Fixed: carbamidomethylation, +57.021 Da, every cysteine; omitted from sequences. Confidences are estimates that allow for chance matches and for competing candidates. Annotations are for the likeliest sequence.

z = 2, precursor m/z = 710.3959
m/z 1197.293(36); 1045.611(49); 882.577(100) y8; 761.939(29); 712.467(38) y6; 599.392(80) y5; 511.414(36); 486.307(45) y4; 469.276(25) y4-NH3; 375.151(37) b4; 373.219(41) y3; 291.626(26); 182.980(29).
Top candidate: ASDTYGLILLPTR (firm)
Modified residues: none | Formula: C64H106N16O20 | Monoisotopic mass: 1418.7769 Da | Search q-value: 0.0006 | Order not shown by the fragments: A1-T4, G6-L7, P11-R13

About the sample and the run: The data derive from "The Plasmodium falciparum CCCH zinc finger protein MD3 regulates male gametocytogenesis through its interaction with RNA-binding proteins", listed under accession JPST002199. Proteins were digested with trypsin. The data were collected using HCD fragmentation.